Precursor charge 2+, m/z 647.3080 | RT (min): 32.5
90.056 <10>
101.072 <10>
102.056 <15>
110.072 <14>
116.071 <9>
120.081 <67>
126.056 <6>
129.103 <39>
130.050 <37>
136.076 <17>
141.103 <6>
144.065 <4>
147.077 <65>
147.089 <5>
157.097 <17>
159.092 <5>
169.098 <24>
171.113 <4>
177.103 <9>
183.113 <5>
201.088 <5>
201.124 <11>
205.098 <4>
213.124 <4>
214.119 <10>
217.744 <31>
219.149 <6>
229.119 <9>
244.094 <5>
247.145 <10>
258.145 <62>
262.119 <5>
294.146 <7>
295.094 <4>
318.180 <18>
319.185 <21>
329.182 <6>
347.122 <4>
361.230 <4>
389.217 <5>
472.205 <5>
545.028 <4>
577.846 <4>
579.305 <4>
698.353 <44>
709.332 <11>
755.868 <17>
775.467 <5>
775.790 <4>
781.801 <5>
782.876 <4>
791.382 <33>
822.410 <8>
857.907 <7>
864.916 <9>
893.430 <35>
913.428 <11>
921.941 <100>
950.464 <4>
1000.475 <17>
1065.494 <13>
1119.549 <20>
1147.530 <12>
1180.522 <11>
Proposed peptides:
#1 IDDQIRDSGFQ: 99%
Modified residues: none
Calculated monoisotopic mass: 1292.5997 Da
Precursor mass error: +1.4 ppm
Backbone bonds with an ion: 7 of 10
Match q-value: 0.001
Taxon: Hermetia illucens
Interpreted peaks: 147.077 (y1) | 294.146 (y2) | 709.332 (y6) | 822.410 (y7) | 950.464 (y8) | 1065.494 (y9) | 1180.522 (y10) | 229.119 (b2) | 472.205 (b4) | 1000.475 (b9) | 1147.530 (b10) | 130.050 (y1-17) | 201.124 (a2) | 1119.549 (a10) | 101.072 (immonium Q) | 120.081 (immonium F)

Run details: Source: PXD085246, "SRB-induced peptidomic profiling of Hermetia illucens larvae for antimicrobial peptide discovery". Origin (species): Hermetia illucens. No protease step here; the peptides were measured undigested. MS/MS on Q Exactive HF-X, fragmentation by HCD.